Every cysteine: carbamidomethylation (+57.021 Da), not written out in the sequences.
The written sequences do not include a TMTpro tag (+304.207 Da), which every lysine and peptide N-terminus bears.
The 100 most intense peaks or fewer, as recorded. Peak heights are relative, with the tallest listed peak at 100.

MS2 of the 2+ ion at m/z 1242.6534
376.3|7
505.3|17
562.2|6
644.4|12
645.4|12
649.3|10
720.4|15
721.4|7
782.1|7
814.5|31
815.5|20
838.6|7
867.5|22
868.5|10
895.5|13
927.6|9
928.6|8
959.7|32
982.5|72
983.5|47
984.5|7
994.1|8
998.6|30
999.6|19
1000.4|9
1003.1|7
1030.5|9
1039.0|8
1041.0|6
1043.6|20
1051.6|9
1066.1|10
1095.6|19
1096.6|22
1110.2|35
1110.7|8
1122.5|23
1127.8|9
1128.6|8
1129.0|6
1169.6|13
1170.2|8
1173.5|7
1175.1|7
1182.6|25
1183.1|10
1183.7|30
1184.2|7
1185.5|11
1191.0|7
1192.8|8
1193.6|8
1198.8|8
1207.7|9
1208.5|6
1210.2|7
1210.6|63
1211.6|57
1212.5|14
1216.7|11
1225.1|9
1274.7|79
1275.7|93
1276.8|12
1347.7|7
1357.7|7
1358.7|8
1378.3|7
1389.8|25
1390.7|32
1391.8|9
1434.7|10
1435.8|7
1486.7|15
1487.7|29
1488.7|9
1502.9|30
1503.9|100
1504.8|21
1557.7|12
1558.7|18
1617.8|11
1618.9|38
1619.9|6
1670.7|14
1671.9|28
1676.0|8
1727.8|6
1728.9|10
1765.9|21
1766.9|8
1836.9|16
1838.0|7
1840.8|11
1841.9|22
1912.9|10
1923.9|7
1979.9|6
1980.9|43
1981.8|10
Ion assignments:
376.3 b1+
505.3 b2+
562.2 b3+
644.4 y6+
649.3 b4+
720.4 b5+
721.4 b5+ iso1
814.5 y8+
815.5 y8+ iso1
867.5 b6+
868.5 b6+ iso1
927.6 y9+
982.5 b7+
983.5 b7+ iso1
998.6 y10+
999.6 y10+ iso1
1095.6 b8+
1110.7 y11-NH3+
1127.8 y11+
1182.6 a9+
1193.6 b9-NH3+
1210.6 b9+
1211.6 b9+ iso1
1274.7 y12+
1357.7 b10+
1389.8 y13+
1486.7 b11+
1502.9 y14+
1557.7 b12+
1617.8 y15+
1670.7 b13+
1727.8 b14+
1979.9 y19+
Best match: AEGSAFDIDFEALGIALDLGR
Conf.: 99%
Monoisotopic mass: 2483.2869 Da | Bonds covered: 15 of 20 | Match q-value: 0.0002 | Protein: Ferredoxin reductase (KY5_2089c, A0A291Q6J7) | Position in protein: 62-82 | Taxon: Streptomyces formicae | Measured neutral mass: 2483.292 Da | Residues whose order the peaks leave open: A16-R21

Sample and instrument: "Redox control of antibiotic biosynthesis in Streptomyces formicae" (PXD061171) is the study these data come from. The sample was obtained from Streptomyces formicae. The sample: material: whole-cell biomass; medium: SFM agar; time: 5 days growth. Proteolytic enzyme: trypsin. Spectra were recorded on Orbitrap Eclipse using CID fragmentation. MS2 resolution: low (0.5 m/z tolerance).